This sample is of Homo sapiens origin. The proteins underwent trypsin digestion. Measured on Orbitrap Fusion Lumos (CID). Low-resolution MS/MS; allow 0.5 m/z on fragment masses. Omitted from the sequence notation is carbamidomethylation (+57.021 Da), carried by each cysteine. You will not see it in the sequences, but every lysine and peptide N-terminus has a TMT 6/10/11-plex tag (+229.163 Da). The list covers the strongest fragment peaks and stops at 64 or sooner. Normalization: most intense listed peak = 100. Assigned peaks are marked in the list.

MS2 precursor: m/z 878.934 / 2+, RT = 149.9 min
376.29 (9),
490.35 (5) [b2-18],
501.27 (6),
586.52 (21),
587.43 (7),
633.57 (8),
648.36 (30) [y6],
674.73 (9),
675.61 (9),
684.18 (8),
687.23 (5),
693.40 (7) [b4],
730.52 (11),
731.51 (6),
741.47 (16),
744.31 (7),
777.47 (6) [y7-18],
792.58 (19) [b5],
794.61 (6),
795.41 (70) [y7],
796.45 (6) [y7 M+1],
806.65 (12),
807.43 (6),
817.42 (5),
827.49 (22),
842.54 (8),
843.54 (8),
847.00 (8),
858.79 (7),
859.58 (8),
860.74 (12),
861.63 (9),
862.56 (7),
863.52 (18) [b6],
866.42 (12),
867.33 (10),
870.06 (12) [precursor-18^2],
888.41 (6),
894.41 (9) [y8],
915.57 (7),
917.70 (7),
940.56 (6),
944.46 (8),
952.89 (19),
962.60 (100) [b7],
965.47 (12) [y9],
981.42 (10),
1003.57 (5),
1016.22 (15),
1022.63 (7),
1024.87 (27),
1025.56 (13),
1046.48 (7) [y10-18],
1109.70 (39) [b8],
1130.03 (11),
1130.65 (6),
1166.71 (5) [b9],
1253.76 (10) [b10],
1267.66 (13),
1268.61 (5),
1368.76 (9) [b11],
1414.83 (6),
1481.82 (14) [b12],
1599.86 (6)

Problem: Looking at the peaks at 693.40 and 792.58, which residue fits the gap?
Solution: The residue matching the gap of 99.18 is valine (V), residue mass 99.07.

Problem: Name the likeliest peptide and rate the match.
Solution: YDGQVAVFGSDLQE, secure, 99%

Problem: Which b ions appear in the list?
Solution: b4, b5, b6, b7, b8, b9, b10, b11 and b12.

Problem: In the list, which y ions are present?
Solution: y6, y7, y8 and y9.

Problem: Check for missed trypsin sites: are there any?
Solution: None were missed.

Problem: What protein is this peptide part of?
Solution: Ubiquitin-like modifier-activating enzyme 1 (UBA1, P22314), residues 451 to 464.